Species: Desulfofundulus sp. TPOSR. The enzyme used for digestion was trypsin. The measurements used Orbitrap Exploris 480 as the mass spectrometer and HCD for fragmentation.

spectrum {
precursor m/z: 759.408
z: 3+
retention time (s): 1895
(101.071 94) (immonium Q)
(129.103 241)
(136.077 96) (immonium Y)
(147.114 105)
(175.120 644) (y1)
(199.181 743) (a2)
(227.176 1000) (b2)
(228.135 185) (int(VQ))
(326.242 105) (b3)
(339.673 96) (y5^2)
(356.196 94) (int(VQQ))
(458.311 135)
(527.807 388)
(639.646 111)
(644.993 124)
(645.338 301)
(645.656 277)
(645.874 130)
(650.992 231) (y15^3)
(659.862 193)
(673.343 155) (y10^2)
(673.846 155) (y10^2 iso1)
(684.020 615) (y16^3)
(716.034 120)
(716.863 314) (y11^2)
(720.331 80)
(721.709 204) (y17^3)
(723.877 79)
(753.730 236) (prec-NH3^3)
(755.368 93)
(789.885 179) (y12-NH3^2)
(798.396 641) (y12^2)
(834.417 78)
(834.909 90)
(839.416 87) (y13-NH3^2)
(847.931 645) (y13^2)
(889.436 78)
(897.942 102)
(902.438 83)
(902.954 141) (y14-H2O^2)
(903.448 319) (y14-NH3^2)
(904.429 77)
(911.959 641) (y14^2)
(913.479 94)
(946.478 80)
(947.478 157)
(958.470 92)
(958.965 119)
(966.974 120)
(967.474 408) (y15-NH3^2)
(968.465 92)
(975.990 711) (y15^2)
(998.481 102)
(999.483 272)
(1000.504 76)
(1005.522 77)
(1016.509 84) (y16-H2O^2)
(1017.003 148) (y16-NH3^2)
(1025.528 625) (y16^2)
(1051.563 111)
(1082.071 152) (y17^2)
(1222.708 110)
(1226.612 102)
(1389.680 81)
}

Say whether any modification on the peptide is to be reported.
Modifications to report: none.

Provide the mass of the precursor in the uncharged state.
Multiplying (m/z − 1.00728) by 3 gives a neutral mass of 2275.202 Da.

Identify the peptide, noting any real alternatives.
{"LLVQQVYSPVRWEESMRR": "99%"}